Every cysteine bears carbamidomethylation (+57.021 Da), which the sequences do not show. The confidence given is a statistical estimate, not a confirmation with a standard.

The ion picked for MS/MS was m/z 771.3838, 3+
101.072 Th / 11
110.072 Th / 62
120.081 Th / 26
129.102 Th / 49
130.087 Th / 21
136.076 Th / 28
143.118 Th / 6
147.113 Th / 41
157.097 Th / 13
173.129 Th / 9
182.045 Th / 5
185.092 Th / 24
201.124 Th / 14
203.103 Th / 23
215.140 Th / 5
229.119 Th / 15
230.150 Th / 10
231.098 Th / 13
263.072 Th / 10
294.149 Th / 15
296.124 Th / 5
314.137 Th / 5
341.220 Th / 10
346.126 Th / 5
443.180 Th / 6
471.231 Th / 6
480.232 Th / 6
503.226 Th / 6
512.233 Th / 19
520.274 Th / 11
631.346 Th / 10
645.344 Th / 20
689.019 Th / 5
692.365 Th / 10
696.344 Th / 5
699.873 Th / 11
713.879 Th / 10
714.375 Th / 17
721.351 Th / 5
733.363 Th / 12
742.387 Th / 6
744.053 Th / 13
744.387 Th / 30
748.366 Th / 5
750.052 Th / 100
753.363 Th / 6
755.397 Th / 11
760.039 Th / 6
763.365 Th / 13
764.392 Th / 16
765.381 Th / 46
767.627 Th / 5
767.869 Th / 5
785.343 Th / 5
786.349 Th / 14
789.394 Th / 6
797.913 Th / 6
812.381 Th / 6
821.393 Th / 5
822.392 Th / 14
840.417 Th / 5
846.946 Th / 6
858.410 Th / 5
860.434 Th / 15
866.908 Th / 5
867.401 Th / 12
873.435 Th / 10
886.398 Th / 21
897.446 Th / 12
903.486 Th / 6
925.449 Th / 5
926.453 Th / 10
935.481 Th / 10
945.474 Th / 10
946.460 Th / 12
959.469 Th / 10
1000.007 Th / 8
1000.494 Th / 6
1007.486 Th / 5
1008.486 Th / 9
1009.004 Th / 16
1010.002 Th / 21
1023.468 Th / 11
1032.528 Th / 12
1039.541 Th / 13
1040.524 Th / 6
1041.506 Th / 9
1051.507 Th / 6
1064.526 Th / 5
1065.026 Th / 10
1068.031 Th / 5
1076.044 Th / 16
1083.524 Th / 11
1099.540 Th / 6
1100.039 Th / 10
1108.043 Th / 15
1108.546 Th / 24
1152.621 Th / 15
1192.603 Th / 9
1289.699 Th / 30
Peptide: PSEELVDRIIHHTSFQEM(+15.99)K - 99%
Modifications: oxidation on M18; Formula: C100H158N28O33S; Theoretical neutral mass: 2311.1267 Da; Intensity explained: 62%; Protein match: Sulfotransferase 1E1 (SULT1E1, P49888); Residues: 214-232; Species: Homo sapiens; Precursor neutral mass: 2311.130 Da; Order not fixed by the main ion series: L5-R8, S14-Q16
Labelled peaks: 101.072 (imm. Q); 110.072 (imm. H); 120.081 (imm. F); 129.102 (y(1)-H2O+); 130.087 (y(1)-NH3+); 147.113 (y(1)+); 157.097 (a(2)+); 185.092 (b(2)+); 230.150 (y(2)-CH4SO+); 294.149 (y(2)+); 296.124 (b(3)-H2O+); 314.137 (b(3)+); 346.126 (internal-SEE); 443.180 (b(4)+); 480.232 (y(8)-CH4SO++); 503.226 (y(8)-H2O++); 512.233 (y(8)++); 520.274 (b(9)++); 645.344 (b(11)++); 713.879 (b(12)++); 714.375 (b(12)++ isotope); 721.351 (y(6)-CH4SO+); 750.052 (parent-CH4SO+++); 755.397 (b(13)-H2O++); 764.392 (b(13)++); 765.381 (parent-H2O+++); 785.343 (y(6)+); 886.398 (y(7)+); 903.486 (y(15)-CH4SO++); 926.453 (b(8)+); 935.481 (y(15)++); 945.474 (b(16)++); 1000.007 (y(16)++); 1010.002 (b(17)++); 1023.468 (y(8)+); 1032.528 (y(17)-CH4SO++); 1039.541 (b(9)+); 1064.526 (y(17)++); 1065.026 (y(17)++ isotope); 1076.044 (y(18)-CH4SO++); 1083.524 (b(18)++); 1099.540 (y(18)-NH3++); 1100.039 (y(18)-NH3++ isotope); 1108.043 (y(18)++); 1108.546 (y(18)++ isotope); 1152.621 (b(10)+); 1289.699 (b(11)+)

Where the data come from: This sample is of Homo sapiens origin. Experimental condition: method: Q Exactive, LC-MS/MS. Proteolysis was carried out with trypsin. Fragmentation technique: HCD.